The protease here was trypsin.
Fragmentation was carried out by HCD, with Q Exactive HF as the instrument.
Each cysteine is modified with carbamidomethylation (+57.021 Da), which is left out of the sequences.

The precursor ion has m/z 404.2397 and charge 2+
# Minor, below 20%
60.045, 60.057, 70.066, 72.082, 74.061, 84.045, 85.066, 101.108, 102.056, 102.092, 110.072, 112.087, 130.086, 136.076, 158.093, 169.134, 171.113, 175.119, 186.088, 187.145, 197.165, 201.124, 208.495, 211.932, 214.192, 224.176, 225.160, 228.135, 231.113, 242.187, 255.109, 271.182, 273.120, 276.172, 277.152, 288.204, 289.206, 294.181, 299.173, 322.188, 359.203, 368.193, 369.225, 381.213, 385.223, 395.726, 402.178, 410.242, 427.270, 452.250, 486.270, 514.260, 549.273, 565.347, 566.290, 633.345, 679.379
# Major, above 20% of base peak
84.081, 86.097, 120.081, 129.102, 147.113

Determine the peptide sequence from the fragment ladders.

The precursor's neutral mass is 806.465 Da, given m/z 404.2397 and charge 2+.

y ions in order from the C-terminus, measured from water plus a proton (19.018):
y1 147.113: +128.095 = K
y2 294.181: +147.068 = F
y3 381.213: +87.032 = S
y4 452.250: +71.037 = A
y5 566.290: +114.040 = N
y6 679.379: +113.089 = L/I
Step from the last y ion to MH+: 128.09 = K

Series: b; read from: N-terminus; start: a proton (1.007):
b2 242.187: +241.180 = a gap that could be K + L/I
b4 427.270: +185.083 = a gap that could be A + N, or G + Q
From the last b ion to the whole peptide (MH+ - H2O): 362.19 = a gap, left open

Peptide match KINASFK; calc. mass 806.465 Da. The masses do not tell L from I, so that choice is not read from the ladders.

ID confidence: high, 99%
Peaks accounted for: 60.045 (S immonium), 84.081 (K-17 immonium), 86.097 (L/I immonium), 101.108 (a1), 120.081 (F immonium), 129.102 (y1-18), 130.086 (y1-17), 147.113 (y1), 214.192 (a2), 224.176 (b2-18), 225.160 (b2-17), 242.187 (b2), 255.109 (int. NAS-18), 273.120 (int. NAS), 276.172 (y2-18), 277.152 (y2-17), 294.181 (y2), 299.173 (int. INA), 381.213 (y3), 395.726 (precursor-17^2), 410.242 (b4-17), 427.270 (b4), 452.250 (y4), 549.273 (y5-17), 566.290 (y5), 679.379 (y6)